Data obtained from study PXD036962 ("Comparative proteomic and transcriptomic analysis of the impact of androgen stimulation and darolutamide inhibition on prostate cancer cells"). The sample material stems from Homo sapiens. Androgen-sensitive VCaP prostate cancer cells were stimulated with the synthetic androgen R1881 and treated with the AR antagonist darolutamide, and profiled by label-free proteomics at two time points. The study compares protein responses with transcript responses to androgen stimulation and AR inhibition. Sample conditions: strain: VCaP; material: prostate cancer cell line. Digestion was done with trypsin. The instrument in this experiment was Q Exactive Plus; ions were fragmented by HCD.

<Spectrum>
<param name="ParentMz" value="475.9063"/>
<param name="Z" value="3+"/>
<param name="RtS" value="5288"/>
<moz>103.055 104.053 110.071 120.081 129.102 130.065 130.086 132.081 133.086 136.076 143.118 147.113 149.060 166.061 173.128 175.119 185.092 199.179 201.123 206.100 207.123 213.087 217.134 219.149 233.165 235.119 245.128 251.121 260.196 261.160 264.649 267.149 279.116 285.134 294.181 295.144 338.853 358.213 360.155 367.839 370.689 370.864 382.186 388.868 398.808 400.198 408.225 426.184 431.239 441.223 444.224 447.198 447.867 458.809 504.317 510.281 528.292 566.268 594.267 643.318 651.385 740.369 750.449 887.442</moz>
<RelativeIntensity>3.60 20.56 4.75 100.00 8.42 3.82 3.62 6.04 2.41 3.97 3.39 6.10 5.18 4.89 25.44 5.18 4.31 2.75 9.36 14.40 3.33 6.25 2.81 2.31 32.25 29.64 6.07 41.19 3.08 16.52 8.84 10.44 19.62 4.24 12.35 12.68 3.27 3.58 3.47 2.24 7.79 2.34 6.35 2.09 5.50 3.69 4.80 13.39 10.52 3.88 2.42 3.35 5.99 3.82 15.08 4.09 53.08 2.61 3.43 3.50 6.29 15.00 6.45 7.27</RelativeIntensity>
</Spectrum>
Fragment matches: y1 +K (147.113) | y2 +F (294.181) | y3 +H (431.239) | y4 +P (528.292) | y4++ (264.649) | y5 +D (643.318) | y6 +P (740.369) | y6++ (370.689) | y7 +F (887.442) | y7++ (444.224) | b2 +MF (279.116) | b3 +F (426.184) | y1-H2O (129.102) | y1-NH3 (130.086) | y4-H2O (510.281) | a2 (251.121) | int PD-CO (185.092) | int PH-CO (207.123) | int PD (213.087) | int FP-CO (217.134) | int FL-CO (233.165) | int PH (235.119) | int FP (245.128) | int FL (261.160) | int FF-CO (267.149) | int HF (285.134) | int FF (295.144) | int LFP (358.213) | int FPD (360.155) | int PHF (382.186) | int FFL (408.225) | int PDPH (447.198) | int PDPHF (594.267) | immonium M (104.053) | immonium H (110.071) | immonium F (120.081)
Potential peptides:
#1 MFFLFPDPHFK, 99%
Mods: none
Elemental formula: C73H96N14O14S
Mass error: +1.4 ppm
Intensity explained: 76%
Bonds covered: 9 of 10
Source protein: tRNA (guanine-N(7)-)-methyltransferase (METTL1, Q9UBP6)
Protein's organism: Homo sapiens
Stretches of unproven order: M1-F2